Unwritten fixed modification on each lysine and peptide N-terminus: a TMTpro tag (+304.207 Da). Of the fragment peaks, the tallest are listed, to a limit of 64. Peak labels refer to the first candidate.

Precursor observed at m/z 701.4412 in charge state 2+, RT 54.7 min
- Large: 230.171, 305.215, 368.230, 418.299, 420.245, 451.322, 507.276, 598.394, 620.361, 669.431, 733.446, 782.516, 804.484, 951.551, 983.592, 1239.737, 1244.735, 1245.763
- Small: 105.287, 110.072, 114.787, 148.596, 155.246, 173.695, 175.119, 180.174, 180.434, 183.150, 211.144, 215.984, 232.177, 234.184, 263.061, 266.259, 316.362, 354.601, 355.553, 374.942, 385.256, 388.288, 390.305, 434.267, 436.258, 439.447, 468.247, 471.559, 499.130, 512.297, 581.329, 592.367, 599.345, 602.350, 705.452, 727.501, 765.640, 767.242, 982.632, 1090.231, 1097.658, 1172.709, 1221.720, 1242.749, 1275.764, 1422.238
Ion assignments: [(305.22, "tag ion"), (420.25, "b1+"), (451.32, "y1+"), (507.28, "b2+"), (592.37, "a3+"), (598.39, "y2+"), (602.35, "b3-H2O+"), (620.36, "b3+"), (669.43, "y3+"), (705.45, "a4+"), (733.45, "b4+"), (782.52, "y4+"), (804.48, "b5+"), (951.55, "b6+"), (982.63, "y6+")]
Suggested sequence: DSLLAFK [0.90]
Chemical formula: C53[13C]14H110N10[15N]4O17
Monoisotopic mass: 1400.8524 Da
Precursor mass error: +11.0 ppm
Matched intensity: 45%
Bonds covered: 6 of 6
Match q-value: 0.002
Protein: Mucin-2 (Fcgbpl1, E9PVG8)
Stretches of unproven order: none

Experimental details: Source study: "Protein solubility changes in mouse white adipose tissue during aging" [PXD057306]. Species sampled: Mus musculus. Sample details: run type: fraction series; material: white adipose tissue; fraction: basic pH reverse phase fraction 40. Digested with trypsin. Fragment spectra were generated by HCD and measured on Q Exactive HF.